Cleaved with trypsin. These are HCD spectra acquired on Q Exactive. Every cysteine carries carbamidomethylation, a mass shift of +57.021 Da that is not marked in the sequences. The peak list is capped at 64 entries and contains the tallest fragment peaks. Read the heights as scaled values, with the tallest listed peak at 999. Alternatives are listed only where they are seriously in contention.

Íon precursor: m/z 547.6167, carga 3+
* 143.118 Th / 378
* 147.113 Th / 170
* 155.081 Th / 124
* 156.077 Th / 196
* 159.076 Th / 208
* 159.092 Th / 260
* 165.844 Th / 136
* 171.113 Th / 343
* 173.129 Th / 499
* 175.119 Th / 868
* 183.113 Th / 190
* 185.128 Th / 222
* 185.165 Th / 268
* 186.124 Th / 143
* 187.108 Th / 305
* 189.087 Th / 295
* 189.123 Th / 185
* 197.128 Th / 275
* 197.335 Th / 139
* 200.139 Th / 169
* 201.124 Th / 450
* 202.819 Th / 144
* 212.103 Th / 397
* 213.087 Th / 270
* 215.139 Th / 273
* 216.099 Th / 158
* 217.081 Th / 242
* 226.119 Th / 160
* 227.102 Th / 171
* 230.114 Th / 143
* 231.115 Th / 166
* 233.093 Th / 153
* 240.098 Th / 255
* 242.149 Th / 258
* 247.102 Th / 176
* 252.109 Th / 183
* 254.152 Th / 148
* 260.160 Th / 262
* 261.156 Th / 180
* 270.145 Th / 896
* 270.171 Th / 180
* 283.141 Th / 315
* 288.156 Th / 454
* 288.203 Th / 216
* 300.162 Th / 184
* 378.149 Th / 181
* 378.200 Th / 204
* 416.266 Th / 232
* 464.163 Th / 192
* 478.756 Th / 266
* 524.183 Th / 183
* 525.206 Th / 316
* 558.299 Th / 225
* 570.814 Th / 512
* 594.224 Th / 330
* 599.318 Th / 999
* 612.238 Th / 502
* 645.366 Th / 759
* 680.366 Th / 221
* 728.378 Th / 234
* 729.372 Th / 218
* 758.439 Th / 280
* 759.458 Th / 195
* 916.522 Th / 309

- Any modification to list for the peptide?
  No modifications to list.

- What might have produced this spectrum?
  HGGGSESLSALTQQLR
Match confidence: confident
Other possibilities: none

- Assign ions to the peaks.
  y1 +R = 175.119; y2 +L = 288.203; y3 +Q = 416.266; y5 +TQ = 645.366; y8 +SAL = 916.522; b3 +HGG = 252.109; b6 +GSE = 525.206; b7 +S = 612.238; b5-H2O = 378.149; b7-H2O = 594.224; int. SLS-H2O = 270.145; int. SLS = 288.156